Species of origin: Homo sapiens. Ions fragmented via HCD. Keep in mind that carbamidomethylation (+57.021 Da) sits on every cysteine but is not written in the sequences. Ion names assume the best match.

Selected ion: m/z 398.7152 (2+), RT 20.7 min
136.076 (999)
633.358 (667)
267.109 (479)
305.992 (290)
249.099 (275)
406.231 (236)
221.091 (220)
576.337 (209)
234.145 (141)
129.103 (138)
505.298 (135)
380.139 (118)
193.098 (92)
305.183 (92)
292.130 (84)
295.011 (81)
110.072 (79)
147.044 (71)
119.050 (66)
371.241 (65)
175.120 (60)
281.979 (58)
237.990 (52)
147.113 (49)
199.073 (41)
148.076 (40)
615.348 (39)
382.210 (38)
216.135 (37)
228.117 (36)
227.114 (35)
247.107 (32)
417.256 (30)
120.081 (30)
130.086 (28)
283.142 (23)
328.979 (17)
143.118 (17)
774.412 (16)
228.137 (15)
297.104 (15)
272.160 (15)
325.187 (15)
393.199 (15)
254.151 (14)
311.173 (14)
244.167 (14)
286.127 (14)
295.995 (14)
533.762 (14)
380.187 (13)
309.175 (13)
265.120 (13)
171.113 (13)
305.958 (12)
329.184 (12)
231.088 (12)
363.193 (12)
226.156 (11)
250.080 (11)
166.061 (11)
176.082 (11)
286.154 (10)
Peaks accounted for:
* 136.076 = imm(Y)
* 633.358 = y7
* 406.231 = y4
* 221.091 = b2
* 576.337 = y6
* 234.145 = y2
* 129.103 = y1-H2O
* 505.298 = y5
* 193.098 = a2
* 305.183 = y3
* 292.130 = b3
* 147.113 = y1
* 615.348 = y7-H2O
* 216.135 = y2-H2O
* 130.086 = y1-NH3
* 143.118 = int AV-CO
* 228.137 = int GAV
* 272.160 = int AVT
* 254.151 = int AVT-H2O
* 171.113 = int AV
* 329.184 = int GAVT
Assignment: YGAVTASK
Est. probability: 99%
Modified residues: none; Monoisotopic mass: 795.4127 Da; Share of listed intensity explained: 59%; Source protein: Smoothelin-like protein 2 (SMTNL2, Q2TAL5); Protein positions: 258-265; Measured neutral mass: 795.416 Da